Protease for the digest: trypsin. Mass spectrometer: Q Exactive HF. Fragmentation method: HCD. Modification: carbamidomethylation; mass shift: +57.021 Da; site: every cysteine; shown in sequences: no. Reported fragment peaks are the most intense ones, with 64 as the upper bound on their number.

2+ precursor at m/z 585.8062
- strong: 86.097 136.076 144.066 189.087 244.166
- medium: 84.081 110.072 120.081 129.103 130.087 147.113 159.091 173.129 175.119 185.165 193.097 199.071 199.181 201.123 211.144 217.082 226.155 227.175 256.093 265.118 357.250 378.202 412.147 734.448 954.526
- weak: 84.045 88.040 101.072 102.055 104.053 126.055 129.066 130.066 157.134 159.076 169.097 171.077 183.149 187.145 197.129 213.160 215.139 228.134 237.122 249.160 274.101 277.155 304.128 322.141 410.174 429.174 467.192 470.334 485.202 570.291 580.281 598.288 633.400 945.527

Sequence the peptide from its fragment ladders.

Taking the precursor at m/z 585.8062 with its charge of 2+, we get a neutral mass of 1169.598 Da.

y ladder, starting at 19.018 for water plus a proton, read from the C-terminus:
y1 147.113: +128.095 = K
y2 244.166: +97.053 = P
y3 357.250: +113.084 = L/I
y4 470.334: +113.084 = L/I
y5 633.400: +163.066 = Y
y6 734.448: +101.048 = T
y8 954.526: +220.078 = a gap that could be G + Y
Beyond the last y ion, up to the whole peptide (MH+): 216.08 = a gap that could be D + T, or E + S

The b ions, taken from the N-terminus, build up from a proton (1.007):
b2 217.082: +216.075 = a gap that could be D + T, or E + S
b3 274.101: +57.019 = G

Given the precursor mass, the b ion at 274.101 and the y ion at 734.448 break bonds that are 163.06 apart: Y

Partial sequence: <216.075>GYTYLLPK. L = Leu or Ile.

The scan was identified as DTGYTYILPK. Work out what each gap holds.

Gap 216.075 -> DT (216.075)
Peptide mass: 1169.597 Da (calculated).

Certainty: 0.99
Fragment annotation: 244.166 is y2; 86.097 is imm(L/I); 189.087 is a2; 136.076 is imm(Y); 147.113 is y1; 199.071 is b2-H2O; 256.093 is b3-H2O; 129.103 is y1-H2O; 199.181 is internal IL-CO; 357.250 is y3; 265.118 is internal YT; 217.082 is b2; 378.202 is internal TYI; 84.081 is imm(K-NH3); 226.155 is y2-H2O; 734.448 is y6; 130.087 is y1-NH3; 211.144 is internal LP; 227.175 is internal IL; 954.526 is y8; 183.149 is internal LP-CO; 322.141 is internal TGY; 277.155 is internal YI; 633.400 is y5; 88.040 is a1; 249.160 is internal YI-CO; 304.128 is internal TGY-H2O; 485.202 is internal GYTY; 237.122 is internal YT-CO; 274.101 is b3; 159.076 is internal TG; 470.334 is y4